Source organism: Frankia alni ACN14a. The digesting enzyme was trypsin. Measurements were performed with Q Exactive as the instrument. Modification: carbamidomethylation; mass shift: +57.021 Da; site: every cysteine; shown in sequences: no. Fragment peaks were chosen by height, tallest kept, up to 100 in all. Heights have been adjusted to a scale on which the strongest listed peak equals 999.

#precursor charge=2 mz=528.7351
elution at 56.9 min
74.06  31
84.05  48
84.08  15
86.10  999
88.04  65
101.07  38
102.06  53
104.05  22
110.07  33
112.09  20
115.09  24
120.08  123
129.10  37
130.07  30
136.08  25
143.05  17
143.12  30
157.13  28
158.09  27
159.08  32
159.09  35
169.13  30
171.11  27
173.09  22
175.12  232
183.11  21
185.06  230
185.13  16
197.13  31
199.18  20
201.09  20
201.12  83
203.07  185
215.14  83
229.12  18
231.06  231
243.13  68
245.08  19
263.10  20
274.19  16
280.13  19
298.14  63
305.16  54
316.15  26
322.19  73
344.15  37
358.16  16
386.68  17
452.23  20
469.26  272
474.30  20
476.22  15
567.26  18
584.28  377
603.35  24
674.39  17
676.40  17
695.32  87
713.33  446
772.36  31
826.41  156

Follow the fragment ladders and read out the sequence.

Precursor m/z 528.7351, charge 2+, neutral mass 1055.456 Da.

y-ion ladder, read starting at the C-terminus, from H2O plus a proton (19.018):
y1 175.12: +156.10 = R
y2 322.19: +147.07 = F
y3 469.26: +147.07 = F
y4 584.28: +115.02 = D
y5 713.33: +129.05 = E
y6 826.41: +113.08 = L/I
Gap between the last y ion and the whole peptide (MH+): 230.05 = tentatively D + D

b ions, from the N-terminus, starting at a proton (1.007):
b2 231.06: +230.05 = tentatively D + D
b3 344.15: +113.09 = L/I

These steps get as far as [230.05]LEDFFR, leaving the gaps open. Any L could be I.

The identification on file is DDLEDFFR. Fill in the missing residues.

DD weighs 230.054, for the gap of 230.05.
Peptide mass: 1055.456 Da (calculated).

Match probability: 0.99
Ions assigned: y_1 175.12, y_2 322.19, y_3 469.26, y_4 584.28, y_5 713.33, y_6 826.41, b_2 231.06, b_3 344.15, y_1-17 158.09, y_2-17 305.16, y_3-17 452.23, y_5-18 695.32, a_1 88.04, a_2 203.07, a_3 316.15, internal DL-28 201.12, internal LE-28 215.14, internal DL 229.12, internal LE 243.13, internal ED 245.08, internal DF 263.10, internal DLE 358.16, imm(E-18) 84.05, imm(L/I) 86.10, imm(E) 102.06, imm(R-17) 112.09, imm(F) 120.08